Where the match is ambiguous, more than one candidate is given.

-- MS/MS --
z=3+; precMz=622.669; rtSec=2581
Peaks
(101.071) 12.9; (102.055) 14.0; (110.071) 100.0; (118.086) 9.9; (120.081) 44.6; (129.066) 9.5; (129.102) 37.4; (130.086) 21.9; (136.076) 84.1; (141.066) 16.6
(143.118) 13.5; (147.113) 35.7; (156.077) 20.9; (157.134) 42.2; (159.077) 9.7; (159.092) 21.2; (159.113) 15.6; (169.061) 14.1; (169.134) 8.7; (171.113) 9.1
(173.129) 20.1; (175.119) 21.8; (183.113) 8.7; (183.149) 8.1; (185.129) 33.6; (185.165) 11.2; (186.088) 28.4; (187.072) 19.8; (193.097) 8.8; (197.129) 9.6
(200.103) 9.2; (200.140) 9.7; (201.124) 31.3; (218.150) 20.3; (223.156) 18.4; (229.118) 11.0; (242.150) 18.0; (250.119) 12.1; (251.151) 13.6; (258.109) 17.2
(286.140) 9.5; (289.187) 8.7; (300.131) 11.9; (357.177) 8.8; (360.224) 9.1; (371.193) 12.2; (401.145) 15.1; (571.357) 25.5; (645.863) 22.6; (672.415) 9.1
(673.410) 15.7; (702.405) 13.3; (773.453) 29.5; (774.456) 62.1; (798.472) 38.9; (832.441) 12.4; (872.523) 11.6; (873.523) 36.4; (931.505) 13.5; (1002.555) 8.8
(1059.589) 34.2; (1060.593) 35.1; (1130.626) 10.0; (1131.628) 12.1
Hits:
  ANNYLGLANHPDLIAAAK (confidence 0.99)
PTMs: none; Calculated mass: 1864.9795 Da; Explained intensity: 39%; Backbone bonds with an ion: 9 of 17; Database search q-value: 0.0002
Fragment ions: 110.071 (imm(H)) | 129.102 (y1-H2O) | 130.086 (y1-NH3) | 136.076 (imm(Y)) | 147.113 (y1) | 169.061 (b2-NH3) | 186.088 (b2) | 200.140 (y2-H2O) | 201.124 (y2-NH3) | 218.150 (y2) | 242.150 (internal GLA) | 289.187 (y3) | 300.131 (b3) | 360.224 (y4) | 645.863 (y13^2+) | 702.405 (y14^2+) | 798.472 (y8) | 832.441 (y16-NH3^2+)

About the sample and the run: Digestion was done with trypsin. Which fragmentation method? HCD.